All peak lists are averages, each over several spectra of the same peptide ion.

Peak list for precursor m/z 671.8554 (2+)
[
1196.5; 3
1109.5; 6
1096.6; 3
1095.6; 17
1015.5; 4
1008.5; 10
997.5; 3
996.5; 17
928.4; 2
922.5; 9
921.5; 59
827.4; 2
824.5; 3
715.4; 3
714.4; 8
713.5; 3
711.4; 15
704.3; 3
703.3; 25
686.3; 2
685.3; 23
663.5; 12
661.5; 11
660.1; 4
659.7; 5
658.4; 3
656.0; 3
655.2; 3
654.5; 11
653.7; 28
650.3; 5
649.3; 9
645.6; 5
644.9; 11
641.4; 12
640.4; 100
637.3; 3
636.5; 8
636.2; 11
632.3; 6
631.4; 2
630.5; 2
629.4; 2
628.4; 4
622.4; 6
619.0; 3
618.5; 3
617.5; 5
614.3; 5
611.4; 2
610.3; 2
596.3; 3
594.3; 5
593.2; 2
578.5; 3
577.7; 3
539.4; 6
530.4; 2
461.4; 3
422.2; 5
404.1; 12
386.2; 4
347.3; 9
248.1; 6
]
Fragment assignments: 640.4: y6 | 921.5: y9 | 703.3: b7 | 685.3: b7-H2O | 1095.6: y11 | 996.5: b10 | 711.4: y7 | 641.4: y6 isotope | 404.1: b4-H2O | 1008.5: y10 | 347.3: y3 | 922.5: y9 isotope | 622.4: y6-H2O | 248.1: b2 | 1109.5: b11 | 632.3: b6 | 614.3: b6-H2O | 422.2: b4 | 628.4: y12++ | 1096.6: y11 isotope | 997.5: b10 isotope | 704.3: b7 isotope | 824.5: y8 | 1196.5: b12 | 461.4: y9++ | 686.3: b7-H2O isotope
Interpretation: SC[Carbamidomethyl]SSPLAPPVLSK
ID confidence: 0.99
PTMs: carbamidomethylation on C2
Molecular formula: C58H99N15O19S
Calculated monoisotopic mass: 1341.6962 Da
Taxon: Schizosaccharomyces pombe
Order not shown by the fragments: P8-V10

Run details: The sample analysed here came from Schizosaccharomyces pombe. Fragmentation | CID. The fragment scans are low resolution (about ±0.5 m/z).